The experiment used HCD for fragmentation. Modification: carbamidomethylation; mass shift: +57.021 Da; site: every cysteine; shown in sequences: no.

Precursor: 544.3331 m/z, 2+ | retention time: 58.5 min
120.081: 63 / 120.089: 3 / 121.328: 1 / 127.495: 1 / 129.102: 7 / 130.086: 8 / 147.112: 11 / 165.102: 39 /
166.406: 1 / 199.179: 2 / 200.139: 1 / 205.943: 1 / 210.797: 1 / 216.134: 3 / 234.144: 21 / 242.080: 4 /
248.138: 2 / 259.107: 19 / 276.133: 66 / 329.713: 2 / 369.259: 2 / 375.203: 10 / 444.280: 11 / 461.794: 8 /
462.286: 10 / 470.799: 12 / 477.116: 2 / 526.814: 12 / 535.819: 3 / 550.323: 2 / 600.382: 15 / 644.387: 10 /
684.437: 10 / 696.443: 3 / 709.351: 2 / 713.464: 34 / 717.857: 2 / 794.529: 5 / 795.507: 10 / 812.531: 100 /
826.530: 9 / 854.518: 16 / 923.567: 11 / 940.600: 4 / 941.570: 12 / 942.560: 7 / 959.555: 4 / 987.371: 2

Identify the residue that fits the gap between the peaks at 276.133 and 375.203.
For a gap of 99.070, the match is valine (V), with residue mass 99.068.

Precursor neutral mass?
1086.652 Da. Working: subtract the proton mass 1.00728 from the m/z, then multiply by 2.

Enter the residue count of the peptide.
9 residues in total.

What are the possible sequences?
FQVLRPISK
Certainty: 99%

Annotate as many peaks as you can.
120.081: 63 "immonium F" / 120.089: 3 "?" / 121.328: 1 "?" / 127.495: 1 "?" / 129.102: 7 "y(1)-18" / 130.086: 8 "y(1)-17" / 147.112: 11 "y(1)" / 165.102: 39 "?" /
166.406: 1 "?" / 199.179: 2 "?" / 200.139: 1 "?" / 205.943: 1 "?" / 210.797: 1 "?" / 216.134: 3 "y(2)-18" / 234.144: 21 "y(2)" / 242.080: 4 "?" /
248.138: 2 "a(2)" / 259.107: 19 "b(2)-17" / 276.133: 66 "b(2)" / 329.713: 2 "?" / 369.259: 2 "internal VLR" / 375.203: 10 "b(3)" / 444.280: 11 "y(4)" / 461.794: 8 "y(8)-18^2" /
462.286: 10 "y(8)-17^2" / 470.799: 12 "y(8)^2" / 477.116: 2 "?" / 526.814: 12 "?" / 535.819: 3 "prec-17^2" / 550.323: 2 "?" / 600.382: 15 "y(5)" / 644.387: 10 "b(5)" /
684.437: 10 "?" / 696.443: 3 "y(6)-17" / 709.351: 2 "?" / 713.464: 34 "y(6)" / 717.857: 2 "?" / 794.529: 5 "y(7)-18" / 795.507: 10 "y(7)-17" / 812.531: 100 "y(7)" /
826.530: 9 "a(7)" / 854.518: 16 "b(7)" / 923.567: 11 "y(8)-17" / 940.600: 4 "?" / 941.570: 12 "?" / 942.560: 7 "?" / 959.555: 4 "?" / 987.371: 2 "?"

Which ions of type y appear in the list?
y1, y2, y4, y5, y6, y7 and y8.

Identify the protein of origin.
ATP-dependent RNA helicase homolog DQX1 (DQX1, Q8TE96), residues 358 to 366.